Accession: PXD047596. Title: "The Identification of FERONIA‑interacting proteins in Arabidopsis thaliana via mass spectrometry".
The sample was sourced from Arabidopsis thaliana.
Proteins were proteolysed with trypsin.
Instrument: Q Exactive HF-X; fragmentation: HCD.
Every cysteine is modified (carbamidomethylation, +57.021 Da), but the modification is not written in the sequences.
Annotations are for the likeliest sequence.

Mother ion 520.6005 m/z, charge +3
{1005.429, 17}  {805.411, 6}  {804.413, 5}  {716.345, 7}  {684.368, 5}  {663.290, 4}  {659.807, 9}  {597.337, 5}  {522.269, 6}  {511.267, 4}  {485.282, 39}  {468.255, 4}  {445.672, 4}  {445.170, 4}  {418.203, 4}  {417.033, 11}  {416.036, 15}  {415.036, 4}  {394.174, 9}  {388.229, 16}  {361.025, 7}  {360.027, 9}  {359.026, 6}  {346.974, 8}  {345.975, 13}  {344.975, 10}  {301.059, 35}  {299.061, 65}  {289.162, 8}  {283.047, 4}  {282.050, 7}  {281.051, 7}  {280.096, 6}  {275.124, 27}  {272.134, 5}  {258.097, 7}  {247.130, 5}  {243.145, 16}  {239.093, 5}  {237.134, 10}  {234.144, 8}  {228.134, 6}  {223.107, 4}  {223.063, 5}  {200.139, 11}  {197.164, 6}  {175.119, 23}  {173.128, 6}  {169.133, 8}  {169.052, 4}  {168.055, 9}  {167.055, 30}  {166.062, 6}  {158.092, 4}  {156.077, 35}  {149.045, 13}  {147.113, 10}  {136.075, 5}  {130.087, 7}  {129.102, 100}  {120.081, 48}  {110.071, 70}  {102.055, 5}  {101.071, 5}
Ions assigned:
m/z 147.113: y1 +K
m/z 234.144: y2 +S
m/z 663.290: y6
m/z 1005.429: y9 +PNM
m/z 659.807: y13++
m/z 716.345: y14++ +L
m/z 129.102: y1-H2O
m/z 130.087: y1-NH3
m/z 102.055: imm(E)
Top hit: KLGGAKPNMDENASK 0.90
Neutral mass: 1558.780 Da | Order taken from the database: G3-K6, P7-M9, D10-A13